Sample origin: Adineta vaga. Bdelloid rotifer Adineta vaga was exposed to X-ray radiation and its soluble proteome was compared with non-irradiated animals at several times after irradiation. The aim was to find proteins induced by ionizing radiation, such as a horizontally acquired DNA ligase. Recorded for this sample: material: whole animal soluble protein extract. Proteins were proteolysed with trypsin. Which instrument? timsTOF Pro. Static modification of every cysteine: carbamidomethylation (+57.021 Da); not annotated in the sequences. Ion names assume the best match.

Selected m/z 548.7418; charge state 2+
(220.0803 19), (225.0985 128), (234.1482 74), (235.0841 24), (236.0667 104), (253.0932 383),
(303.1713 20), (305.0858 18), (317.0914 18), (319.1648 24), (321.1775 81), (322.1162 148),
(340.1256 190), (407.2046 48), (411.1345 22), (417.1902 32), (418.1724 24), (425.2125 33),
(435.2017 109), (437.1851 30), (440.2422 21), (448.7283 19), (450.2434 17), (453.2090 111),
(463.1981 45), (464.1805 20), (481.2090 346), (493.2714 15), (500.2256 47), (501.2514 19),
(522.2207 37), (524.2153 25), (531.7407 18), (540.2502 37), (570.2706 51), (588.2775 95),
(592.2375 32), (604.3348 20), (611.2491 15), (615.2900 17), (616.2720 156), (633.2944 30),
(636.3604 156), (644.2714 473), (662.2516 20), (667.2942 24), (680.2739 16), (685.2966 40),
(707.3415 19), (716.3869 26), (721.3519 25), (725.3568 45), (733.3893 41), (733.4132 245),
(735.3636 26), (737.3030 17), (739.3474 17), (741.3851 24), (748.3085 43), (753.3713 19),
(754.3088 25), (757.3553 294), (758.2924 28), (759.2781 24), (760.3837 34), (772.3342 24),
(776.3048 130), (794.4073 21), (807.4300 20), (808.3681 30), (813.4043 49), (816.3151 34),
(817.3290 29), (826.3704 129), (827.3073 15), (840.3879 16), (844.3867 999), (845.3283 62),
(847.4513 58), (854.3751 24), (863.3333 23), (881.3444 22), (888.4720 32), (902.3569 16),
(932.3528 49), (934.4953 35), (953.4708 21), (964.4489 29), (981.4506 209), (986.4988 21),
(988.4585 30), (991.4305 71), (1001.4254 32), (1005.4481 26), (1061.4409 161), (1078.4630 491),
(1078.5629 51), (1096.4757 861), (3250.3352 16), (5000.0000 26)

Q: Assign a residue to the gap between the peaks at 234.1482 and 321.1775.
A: Subtraction gives 87.0293, which matches the residue mass of serine (S) (87.0320).

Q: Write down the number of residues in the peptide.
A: Peptide length = 9 residues.

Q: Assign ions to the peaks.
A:
- 234.1482: y_2
- 321.1775: y_3
- 481.2090: y_4
- 644.2714: y_5
- 757.3553: y_6
- 844.3867: y_7
- 981.4506: y_8
- 253.0932: b_2
- 340.1256: b_3
- 453.2090: b_4
- 616.2720: b_5
- 776.3048: b_6
- 863.3333: b_7
- 463.1981: y_4-H2O
- 464.1805: y_4-NH3
- 739.3474: y_6-H2O
- 826.3704: y_7-H2O
- 235.0841: b_2-H2O
- 322.1162: b_3-H2O
- 435.2017: b_4-H2O
- 758.2924: b_6-H2O
- 845.3283: b_7-H2O
- 932.3528: b_8-H2O
- 225.0985: a_2
- 425.2125: a_4
- 588.2775: a_5
- 748.3085: a_6
- 1096.4757: prec
- 411.1345: int. YCS
- 437.1851: int. IYC
- 524.2153: int. SIYC

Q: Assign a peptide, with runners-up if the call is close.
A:
1. DHSIYCSSK | 99%

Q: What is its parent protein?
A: L-xylulose reductase (EDS130_LOCUS1957, A0A813P3C9, Adineta ricciae), residues 146 to 154; number of other genes with the same peptide: 1.

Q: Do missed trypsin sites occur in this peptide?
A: Missed sites: 0.

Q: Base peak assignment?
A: The ion observed at m/z 844.3867 is y_7. It represents the last 7 residues (SIYCSSK), charge 1+.